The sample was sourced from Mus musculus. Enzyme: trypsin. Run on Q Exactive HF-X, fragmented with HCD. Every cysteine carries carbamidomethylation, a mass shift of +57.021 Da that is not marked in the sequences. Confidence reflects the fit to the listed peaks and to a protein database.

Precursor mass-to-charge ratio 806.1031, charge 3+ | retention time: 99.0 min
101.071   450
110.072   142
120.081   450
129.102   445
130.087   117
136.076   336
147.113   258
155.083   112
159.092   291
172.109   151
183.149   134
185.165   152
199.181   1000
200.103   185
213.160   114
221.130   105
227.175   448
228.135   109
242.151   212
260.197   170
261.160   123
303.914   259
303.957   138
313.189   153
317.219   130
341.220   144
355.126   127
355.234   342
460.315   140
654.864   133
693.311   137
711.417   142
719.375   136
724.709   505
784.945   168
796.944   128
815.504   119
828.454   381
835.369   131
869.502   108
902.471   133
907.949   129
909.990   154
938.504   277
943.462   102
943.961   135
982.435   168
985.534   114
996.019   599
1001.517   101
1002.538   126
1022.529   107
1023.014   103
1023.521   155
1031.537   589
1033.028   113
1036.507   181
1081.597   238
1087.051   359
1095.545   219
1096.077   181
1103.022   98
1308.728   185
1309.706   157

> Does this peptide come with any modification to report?
Yes. The peptide carries the following: deamidation on N5.

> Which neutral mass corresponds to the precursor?
Using (m/z − 1.00728) × 3, the mass is 2415.287 Da.

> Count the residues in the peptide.
It contains 22 residues.

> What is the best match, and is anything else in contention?
IIQAN[Deamidated]GYSFINIEHGQAVSLLK
Conf.: almost certain

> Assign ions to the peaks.
101.07 imm. Q; 110.07 imm. H; 120.08 imm. F; 129.10 y1-H2O; 130.09 y1-NH3; 136.08 imm. Y; 147.11 y1; 172.11 internal QA-CO; 199.18 a2; 200.10 internal QA; 227.18 b2; 228.14 internal IN; 242.15 internal IQ; 260.20 y2; 261.16 internal FI; 313.19 internal IQA; 341.22 internal INI; 355.23 b3; 460.32 y4; 654.86 y12(2+); 711.42 y13(2+); 784.95 y14(2+); 815.50 y8; 828.45 y15(2+); 909.99 y16(2+); 938.50 y17(2+); 996.02 y18(2+); 1023.01 y19-NH3(2+); 1023.52 y19-NH3(2+) 13C; 1031.54 y19(2+); 1081.60 y10; 1087.05 y20-NH3(2+); 1308.73 y12

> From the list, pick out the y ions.
y1, y2, y4, y8, y10, y12, y13, y14, y15, y16, y17, y18 and y19.

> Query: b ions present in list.
b2 and b3.